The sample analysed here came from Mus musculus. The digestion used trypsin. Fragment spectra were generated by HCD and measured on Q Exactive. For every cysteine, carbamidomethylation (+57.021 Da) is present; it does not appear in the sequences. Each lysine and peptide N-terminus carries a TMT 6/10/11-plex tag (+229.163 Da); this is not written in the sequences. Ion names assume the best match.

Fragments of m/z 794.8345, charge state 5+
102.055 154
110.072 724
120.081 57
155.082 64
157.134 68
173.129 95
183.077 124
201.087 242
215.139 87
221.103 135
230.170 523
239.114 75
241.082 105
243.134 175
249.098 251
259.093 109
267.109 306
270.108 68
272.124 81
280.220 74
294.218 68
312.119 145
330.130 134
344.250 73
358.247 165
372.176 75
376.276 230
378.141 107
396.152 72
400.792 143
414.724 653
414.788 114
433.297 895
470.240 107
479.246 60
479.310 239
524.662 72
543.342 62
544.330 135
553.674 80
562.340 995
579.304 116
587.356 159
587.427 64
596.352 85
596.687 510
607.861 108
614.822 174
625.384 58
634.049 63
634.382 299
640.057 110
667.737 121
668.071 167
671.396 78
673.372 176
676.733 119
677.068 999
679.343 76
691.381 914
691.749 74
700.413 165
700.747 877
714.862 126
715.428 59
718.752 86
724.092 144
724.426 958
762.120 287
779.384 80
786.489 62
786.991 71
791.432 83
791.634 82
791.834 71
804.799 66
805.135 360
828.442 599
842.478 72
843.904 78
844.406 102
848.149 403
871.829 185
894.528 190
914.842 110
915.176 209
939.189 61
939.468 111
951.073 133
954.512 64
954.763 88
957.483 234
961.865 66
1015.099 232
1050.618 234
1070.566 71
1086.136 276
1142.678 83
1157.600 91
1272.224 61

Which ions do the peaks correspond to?
102.06 -> immonium E | 110.07 -> immonium H | 183.08 -> internal-EA-H2O | 201.09 -> internal-EA | 215.14 -> internal-IE-CO | 230.17 -> whole tag | 239.11 -> internal-EH-CO | 241.08 -> internal-EE-H2O | 243.13 -> internal-IE | 249.10 -> internal-EH-H2O | 259.09 -> internal-EE | 267.11 -> internal-EH | 272.12 -> internal-AEA | 294.22 -> b_1^2+ | 312.12 -> internal-EEA-H2O | 330.13 -> internal-EEA | 358.25 -> b_2^2+ | 372.18 -> internal-LEE | 376.28 -> y_1 | 378.14 -> internal-EHE-H2O | 396.15 -> internal-EHE | 414.72 -> y_5^2+ | 414.79 -> b_3^2+ | 433.30 -> y_2 | 470.24 -> y_6-H2O^2+ | 479.25 -> y_6^2+ | 479.31 -> b_4^2+ | 524.66 -> b_7^3+ | 543.34 -> b_5^2+ | 544.33 -> y_3-H2O | 553.67 -> b_8^3+ | 562.34 -> y_3 | 579.30 -> y_8^2+ | 587.43 -> b_1 | 596.69 -> b_9^3+ | 607.86 -> b_6^2+ | 614.82 -> y_9^2+ | 634.38 -> b_10^3+ | 673.37 -> y_4-H2O | 677.07 -> b_11^3+ | 679.34 -> y_10^2+ | 691.38 -> y_4 | 700.75 -> b_12^3+ | 714.86 -> y_11^2+ | 724.43 -> b_13^3+ | 762.12 -> b_14^3+ | 779.38 -> y_12^2+ | 786.49 -> b_7^2+ | 786.99 -> b_7^2+ iso1 | 791.43 -> p-NH3^5+ | 791.63 -> p-NH3^5+ iso1 | 791.83 -> p-NH3^5+ iso2 | 805.14 -> b_15^3+ | 828.44 -> y_5 | 843.90 -> y_13^2+ | 844.41 -> y_13^2+ iso1 | 848.15 -> b_16^3+ | 871.83 -> b_17^3+ | 894.53 -> b_9^2+ | 914.84 -> b_18^3+ | 915.18 -> b_18^3+ iso1 | 939.47 -> y_6-H2O | 951.07 -> b_10^2+ | 957.48 -> y_6 | 1015.10 -> b_11^2+ | 1050.62 -> b_12^2+ | 1070.57 -> y_7 | 1086.14 -> b_13^2+ | 1142.68 -> b_14^2+ | 1157.60 -> y_8

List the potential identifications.
KQIEQEKSELQAALEEAEASLEHEEGK
ID confidence: 99%

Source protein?
Myosin-1 (Myh1, Q5SX40), residues 1538 to 1564.

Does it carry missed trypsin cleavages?
Yes: after K1 and K7 (2 in all).

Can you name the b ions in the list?
b1, b2, b3, b4, b5, b6, b7, b8, b9, b10, b11, b12, b13, b14, b15, b16, b17 and b18.

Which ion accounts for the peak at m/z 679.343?
Ion y_10^2+ is the peak at m/z 679.343: the last 10 residues (EASLEHEEGK), charge 2+.